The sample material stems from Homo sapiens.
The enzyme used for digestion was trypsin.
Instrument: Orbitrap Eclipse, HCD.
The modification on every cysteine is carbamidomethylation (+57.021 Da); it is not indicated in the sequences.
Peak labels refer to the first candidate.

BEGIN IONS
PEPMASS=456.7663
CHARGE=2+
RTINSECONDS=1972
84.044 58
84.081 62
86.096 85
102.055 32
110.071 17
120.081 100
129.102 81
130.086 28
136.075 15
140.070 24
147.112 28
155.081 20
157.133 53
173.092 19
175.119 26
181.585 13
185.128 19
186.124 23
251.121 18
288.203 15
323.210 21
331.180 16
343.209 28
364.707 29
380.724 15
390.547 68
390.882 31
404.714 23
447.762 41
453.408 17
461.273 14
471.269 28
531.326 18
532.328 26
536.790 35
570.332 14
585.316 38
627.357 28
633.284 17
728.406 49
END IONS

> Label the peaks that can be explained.
175.12 y1 +R; 343.21 y3 +PA; 471.27 y4 +Q; 627.36 y6 +GV; 728.41 y7 +T; 364.71 y7++; 185.13 b2 +AL; 570.33 b6; 157.13 a2; 447.76 prec-H2O++; 84.04 immonium Q-NH3; 86.10 immonium L/I

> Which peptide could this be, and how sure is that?
ALTGVQPAR (almost certain)

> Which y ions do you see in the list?
y1, y3, y4, y6 and y7.

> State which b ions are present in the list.
b2 and b6.

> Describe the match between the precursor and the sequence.
The calculated value is m/z 456.7667, and the resulting error is -0.9 ppm.

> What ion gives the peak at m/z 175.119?
m/z 175.119 = y1; the last residue (R), charge 1+.